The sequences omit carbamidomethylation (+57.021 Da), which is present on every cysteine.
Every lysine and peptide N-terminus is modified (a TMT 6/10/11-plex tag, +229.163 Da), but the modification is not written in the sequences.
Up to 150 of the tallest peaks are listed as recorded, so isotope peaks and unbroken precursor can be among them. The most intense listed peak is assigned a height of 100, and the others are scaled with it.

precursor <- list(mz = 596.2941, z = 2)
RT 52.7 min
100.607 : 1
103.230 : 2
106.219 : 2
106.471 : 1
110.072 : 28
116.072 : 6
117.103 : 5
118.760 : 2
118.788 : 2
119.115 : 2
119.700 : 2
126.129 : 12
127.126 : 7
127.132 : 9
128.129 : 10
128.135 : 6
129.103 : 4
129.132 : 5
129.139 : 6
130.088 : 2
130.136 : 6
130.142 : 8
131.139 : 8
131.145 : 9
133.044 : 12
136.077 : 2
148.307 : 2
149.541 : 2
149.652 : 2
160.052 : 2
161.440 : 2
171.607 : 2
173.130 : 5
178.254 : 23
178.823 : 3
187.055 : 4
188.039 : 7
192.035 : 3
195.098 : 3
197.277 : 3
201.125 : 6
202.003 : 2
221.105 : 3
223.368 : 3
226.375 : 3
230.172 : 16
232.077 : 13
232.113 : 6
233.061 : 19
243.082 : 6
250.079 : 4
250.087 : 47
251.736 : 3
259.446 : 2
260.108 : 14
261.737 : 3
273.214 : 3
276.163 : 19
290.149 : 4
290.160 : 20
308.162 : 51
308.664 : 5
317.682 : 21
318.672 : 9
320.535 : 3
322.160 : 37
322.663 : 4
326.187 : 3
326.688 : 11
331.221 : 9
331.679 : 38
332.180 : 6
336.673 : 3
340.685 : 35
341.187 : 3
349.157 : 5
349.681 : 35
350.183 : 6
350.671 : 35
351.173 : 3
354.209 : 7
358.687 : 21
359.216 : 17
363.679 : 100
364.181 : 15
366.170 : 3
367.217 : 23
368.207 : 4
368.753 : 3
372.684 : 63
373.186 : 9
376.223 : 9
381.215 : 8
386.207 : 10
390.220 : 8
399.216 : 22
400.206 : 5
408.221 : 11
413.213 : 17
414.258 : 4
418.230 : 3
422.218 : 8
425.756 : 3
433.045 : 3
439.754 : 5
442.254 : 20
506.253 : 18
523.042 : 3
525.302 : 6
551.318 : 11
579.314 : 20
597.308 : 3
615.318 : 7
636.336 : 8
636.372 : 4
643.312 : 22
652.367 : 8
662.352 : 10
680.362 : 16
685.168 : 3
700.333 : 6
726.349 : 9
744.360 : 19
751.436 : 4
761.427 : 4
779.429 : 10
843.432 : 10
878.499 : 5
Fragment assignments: 250.087 is y2, 349.157 is y3, 359.216 is b1, 506.253 is b2, 643.312 is b3, 744.360 is b4, 372.684 is b4++, 843.432 is b5, 422.218 is b5++, 232.077 is y2-H2O, 442.254 is b2-CH4SO, 579.314 is b3-CH4SO, 680.362 is b4-CH4SO, 726.349 is b4-H2O, 363.679 is b4-H2O++, 779.429 is b5-CH4SO, 413.213 is b5-H2O++, 878.499 is b6-CH4SO, 331.221 is a1, 615.318 is a3, 110.072 is immonium H, 133.044 is immonium C(cam), 230.172 is tag ion, 126.129 is reporter, 127.126 is reporter, 127.132 is reporter, 128.129 is reporter, 128.135 is reporter, 129.132 is reporter, 129.139 is reporter, 130.136 is reporter, 130.142 is reporter, 131.139 is reporter, 131.145 is reporter, 364.181 is b4-H2O++ iso1, 373.186 is b4++ iso1
Proposed peptide: EM[Oxidation]HTVVCA
Chance of being right: 98%
Could also be: none
Modified residues: oxidation on M2
Chemical formula: C46[13C]4H83N12[15N]O16S2
Error: +9.2 ppm
Matched intensity: 45%
Bonds covered: 6 of 7
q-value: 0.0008
Taxon: Desulfitobacterium hafniense
Precursor neutral mass: 1190.574 Da
Order not fixed by the main ion series: C7-A8

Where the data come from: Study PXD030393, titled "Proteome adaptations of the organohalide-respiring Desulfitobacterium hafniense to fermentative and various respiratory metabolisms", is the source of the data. Sample: Desulfitobacterium hafniense DCB-2. Protease used: trypsin. Setup: Orbitrap Fusion Lumos, HCD.